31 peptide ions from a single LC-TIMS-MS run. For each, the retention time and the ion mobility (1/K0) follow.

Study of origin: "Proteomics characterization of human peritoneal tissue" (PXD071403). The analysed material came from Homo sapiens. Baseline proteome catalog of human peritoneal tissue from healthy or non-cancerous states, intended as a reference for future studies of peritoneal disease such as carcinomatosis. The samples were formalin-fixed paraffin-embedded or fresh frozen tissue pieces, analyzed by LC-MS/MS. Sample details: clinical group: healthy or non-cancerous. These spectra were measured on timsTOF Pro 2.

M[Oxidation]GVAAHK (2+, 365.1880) RT 1.4 min; 1/K0 = 0.715
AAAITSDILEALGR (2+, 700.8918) RT 74.2 min; 1/K0 = 0.976
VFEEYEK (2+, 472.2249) RT 18.1 min; 1/K0 = 0.825
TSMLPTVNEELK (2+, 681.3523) RT 45.9 min; 1/K0 = 0.971
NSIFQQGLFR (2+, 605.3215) RT 60.3 min; 1/K0 = 0.910
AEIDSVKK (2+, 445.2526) RT 4.7 min; 1/K0 = 0.797
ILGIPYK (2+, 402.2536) RT 42.3 min; 1/K0 = 0.760
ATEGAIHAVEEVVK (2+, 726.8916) RT 40.1 min; 1/K0 = 1.065
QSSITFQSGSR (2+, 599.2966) RT 16.7 min; 1/K0 = 0.903
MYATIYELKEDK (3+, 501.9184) RT 35.7 min; 1/K0 = 0.823
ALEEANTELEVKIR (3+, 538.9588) RT 35.3 min; 1/K0 = 0.863
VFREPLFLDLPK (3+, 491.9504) RT 62.9 min; 1/K0 = 0.808
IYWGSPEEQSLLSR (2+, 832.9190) RT 59.7 min; 1/K0 = 1.049
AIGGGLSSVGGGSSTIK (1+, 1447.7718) RT 29.4 min; 1/K0 = 1.531
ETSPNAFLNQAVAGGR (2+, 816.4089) RT 49.6 min; 1/K0 = 1.049
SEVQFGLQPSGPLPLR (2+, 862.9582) RT 61.5 min; 1/K0 = 1.084
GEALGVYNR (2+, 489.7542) RT 18.6 min; 1/K0 = 0.838
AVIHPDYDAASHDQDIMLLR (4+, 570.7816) RT 48.0 min; 1/K0 = 0.847
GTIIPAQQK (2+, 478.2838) RT 12.8 min; 1/K0 = 0.832
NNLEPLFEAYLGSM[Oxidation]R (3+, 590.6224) RT 72.5 min; 1/K0 = 0.882
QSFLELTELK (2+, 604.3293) RT 63.8 min; 1/K0 = 0.943
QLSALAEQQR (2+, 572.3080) RT 17.4 min; 1/K0 = 0.905
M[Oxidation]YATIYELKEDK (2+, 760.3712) RT 30.1 min; 1/K0 = 1.098
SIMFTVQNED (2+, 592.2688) RT 53.3 min; 1/K0 = 0.894
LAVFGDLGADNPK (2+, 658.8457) RT 51.9 min; 1/K0 = 0.979
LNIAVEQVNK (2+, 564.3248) RT 28.2 min; 1/K0 = 0.892
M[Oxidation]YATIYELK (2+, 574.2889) RT 39.0 min; 1/K0 = 0.916
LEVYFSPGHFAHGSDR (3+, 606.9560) RT 38.1 min; 1/K0 = 0.933
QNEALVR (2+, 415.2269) RT 7.1 min; 1/K0 = 0.770
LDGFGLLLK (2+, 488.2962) RT 67.4 min; 1/K0 = 0.842
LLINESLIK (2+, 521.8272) RT 53.0 min; 1/K0 = 0.870